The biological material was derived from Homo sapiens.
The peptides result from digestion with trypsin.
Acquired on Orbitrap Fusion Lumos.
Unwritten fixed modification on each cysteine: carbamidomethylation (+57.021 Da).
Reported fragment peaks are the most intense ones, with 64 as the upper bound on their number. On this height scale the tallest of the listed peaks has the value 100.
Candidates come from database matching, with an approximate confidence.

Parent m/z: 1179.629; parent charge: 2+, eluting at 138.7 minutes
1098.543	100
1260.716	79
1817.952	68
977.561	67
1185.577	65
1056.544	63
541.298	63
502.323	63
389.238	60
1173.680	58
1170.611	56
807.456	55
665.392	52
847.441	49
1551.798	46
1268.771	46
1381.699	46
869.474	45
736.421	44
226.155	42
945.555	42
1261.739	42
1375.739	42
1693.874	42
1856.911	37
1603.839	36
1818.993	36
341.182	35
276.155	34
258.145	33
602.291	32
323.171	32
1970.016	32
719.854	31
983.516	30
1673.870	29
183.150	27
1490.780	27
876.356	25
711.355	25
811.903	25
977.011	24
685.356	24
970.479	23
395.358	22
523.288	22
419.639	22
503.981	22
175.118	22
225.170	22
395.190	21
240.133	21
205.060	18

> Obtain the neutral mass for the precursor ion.
Computed: 2357.243 Da. Method: (m/z − 1.00728) × 2.

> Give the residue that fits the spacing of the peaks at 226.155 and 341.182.
The interval measures 115.027 and matches aspartate (D), residue mass 115.027.

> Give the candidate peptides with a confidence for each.
KPDTVGSALNDSPVGLAAYILEK [99%]

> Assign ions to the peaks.
226.155 is b2 | 258.145 is y2-H2O | 276.155 is y2 | 323.171 is b3-H2O | 341.182 is b3 | 389.238 is y3 | 502.323 is y4 | 523.288 is b5-H2O | 541.298 is b5 | 665.392 is y5 | 685.356 is b7 | 711.355 is b15-NH3^2 | 719.854 is b15^2 | 736.421 is y6 | 807.456 is y7 | 847.441 is b18^2 | 869.474 is b9 | 977.011 is b20-NH3^2 | 977.561 is y9 | 983.516 is b10 | 1098.543 is b11 | 1170.611 is precursor-H2O^2 | 1173.680 is y11 | 1185.577 is b12 | 1260.716 is y12 | 1375.739 is y13 | 1381.699 is b14 | 1551.798 is b16 | 1693.874 is b18 | 1817.952 is y18 | 1856.911 is b19 | 1970.016 is b20